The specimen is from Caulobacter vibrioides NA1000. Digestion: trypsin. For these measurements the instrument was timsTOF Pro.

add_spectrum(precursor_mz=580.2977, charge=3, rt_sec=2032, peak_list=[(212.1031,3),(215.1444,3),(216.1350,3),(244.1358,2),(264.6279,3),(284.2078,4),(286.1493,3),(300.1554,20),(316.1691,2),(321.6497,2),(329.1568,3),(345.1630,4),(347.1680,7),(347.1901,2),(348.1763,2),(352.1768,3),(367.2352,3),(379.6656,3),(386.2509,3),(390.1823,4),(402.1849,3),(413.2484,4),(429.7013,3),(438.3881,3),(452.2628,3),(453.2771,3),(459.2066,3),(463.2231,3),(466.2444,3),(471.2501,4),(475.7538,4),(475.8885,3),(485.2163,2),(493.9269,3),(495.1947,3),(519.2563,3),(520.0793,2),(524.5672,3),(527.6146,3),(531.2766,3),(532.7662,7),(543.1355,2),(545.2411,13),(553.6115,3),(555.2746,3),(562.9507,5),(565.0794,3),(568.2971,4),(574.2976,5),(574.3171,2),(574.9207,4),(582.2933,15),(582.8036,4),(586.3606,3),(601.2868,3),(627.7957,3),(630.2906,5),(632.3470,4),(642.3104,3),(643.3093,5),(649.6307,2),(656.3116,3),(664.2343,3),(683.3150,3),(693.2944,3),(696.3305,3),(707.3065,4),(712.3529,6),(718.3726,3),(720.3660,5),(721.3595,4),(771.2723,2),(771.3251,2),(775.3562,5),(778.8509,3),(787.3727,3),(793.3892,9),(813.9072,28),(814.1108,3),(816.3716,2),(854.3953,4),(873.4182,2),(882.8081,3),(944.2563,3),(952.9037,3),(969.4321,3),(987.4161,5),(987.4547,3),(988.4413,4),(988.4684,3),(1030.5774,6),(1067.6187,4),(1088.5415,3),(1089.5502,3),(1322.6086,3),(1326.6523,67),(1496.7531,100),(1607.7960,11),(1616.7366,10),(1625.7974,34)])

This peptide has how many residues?
Its length is 15 residues.

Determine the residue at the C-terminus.
R (arginine).

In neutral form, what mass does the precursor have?
From (m/z − 1.00728) × 3 we get 1737.871 Da.

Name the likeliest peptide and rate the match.
LEGLYVDRPASFTDR
Reliability: confident, 99%

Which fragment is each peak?
300.1554 (b3), 463.2231 (EGLY internal), 466.2444 (y8-H2O++), 532.7662 (y9++), 574.2976 (precursor-H2O+++), 582.2933 (y10++), 696.3305 (y6), 720.3660 (y12++), 793.3892 (y7), 1326.6523 (y11), 1496.7531 (y13), 1607.7960 (y14-H2O), 1625.7974 (y14)

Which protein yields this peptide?
TonB-dependent receptor (CCNA_00700, A0A0H3C632), residues 70 to 84.

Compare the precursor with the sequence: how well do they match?
Calculation gives m/z 580.2968, hence an error of +1.5 ppm.

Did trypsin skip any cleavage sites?
Missed cleavages: none.